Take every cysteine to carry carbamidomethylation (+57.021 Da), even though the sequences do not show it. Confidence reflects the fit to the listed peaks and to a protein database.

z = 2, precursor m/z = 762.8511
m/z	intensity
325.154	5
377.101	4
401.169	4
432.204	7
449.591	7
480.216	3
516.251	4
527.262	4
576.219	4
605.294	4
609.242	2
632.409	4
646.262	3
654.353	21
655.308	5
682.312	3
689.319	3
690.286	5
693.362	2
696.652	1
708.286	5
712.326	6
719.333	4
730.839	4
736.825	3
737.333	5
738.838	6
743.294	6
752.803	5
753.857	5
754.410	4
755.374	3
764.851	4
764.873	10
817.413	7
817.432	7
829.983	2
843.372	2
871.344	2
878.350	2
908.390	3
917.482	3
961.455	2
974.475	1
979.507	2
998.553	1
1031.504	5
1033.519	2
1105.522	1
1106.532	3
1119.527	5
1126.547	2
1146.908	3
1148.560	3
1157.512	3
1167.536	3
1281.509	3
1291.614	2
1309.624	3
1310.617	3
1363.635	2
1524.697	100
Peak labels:
y5	654.353
y6 +Y	817.413
y8 +DV	1031.504
y10 +YD	1309.624
y10++	655.308
y11++ +Q	719.333
b6	708.286
b7 +Y	871.344
y10-H2O	1291.614
b6-H2O	690.286
prec-H2O++	753.857
prec	1524.697
y10 13C	1310.617
Potential peptides:
1. SQYDDVYTSYRK: 90%
Theoretical neutral mass: 1523.6892 Da | Precursor error: -1.0 ppm | Matched intensity: 49% | Bond coverage: 5 of 11 | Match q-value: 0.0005 | Observed mass: 1523.688 Da | Order taken from the database: Y3-D4, D5-V6, T8-K12

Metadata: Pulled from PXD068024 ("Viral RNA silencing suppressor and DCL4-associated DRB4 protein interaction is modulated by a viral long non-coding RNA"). Species sampled: Nicotiana benthamiana. The sample: material: leaf; treatment: TurboID-EYFP-p14 (bait); extract: streptavidin enrichment of biotinylated proteins; dose: 200 µM biotin; time: 40 h post-infiltration plus 6 h biotin; method: timsTOF Pro 2, DDA. Proteolytic enzyme: trypsin.